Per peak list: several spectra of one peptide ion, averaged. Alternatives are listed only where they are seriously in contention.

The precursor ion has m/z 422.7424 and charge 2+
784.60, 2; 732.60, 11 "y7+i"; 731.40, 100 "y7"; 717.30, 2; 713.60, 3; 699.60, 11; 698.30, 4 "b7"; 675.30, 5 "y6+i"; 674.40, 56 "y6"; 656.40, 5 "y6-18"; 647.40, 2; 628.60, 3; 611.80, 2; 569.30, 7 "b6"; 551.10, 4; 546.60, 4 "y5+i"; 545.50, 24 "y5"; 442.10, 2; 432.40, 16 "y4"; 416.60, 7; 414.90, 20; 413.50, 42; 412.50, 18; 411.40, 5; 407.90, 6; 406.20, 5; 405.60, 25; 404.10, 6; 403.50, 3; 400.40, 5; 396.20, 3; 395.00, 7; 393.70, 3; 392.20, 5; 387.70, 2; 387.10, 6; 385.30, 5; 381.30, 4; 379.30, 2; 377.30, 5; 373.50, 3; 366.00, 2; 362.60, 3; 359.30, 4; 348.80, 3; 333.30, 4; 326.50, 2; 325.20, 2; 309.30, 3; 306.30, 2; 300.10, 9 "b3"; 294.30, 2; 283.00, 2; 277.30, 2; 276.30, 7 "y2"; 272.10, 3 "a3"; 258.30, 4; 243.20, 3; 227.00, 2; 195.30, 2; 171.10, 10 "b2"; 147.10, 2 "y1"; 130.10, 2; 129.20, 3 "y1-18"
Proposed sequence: IGELGVEK 99%
Formula: C37H65N9O13
Theoretical neutral mass: 843.4702 Da
Share of listed intensity explained: 50%
From protein: Vitellogenin-2 (VTG2, P02845)
Protein's organism: Gallus gallus
Order taken from the database: G5-V6

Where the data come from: The sample was prepared from Gallus gallus. The fragments were produced by CID. Fragment tolerance: 0.5 m/z.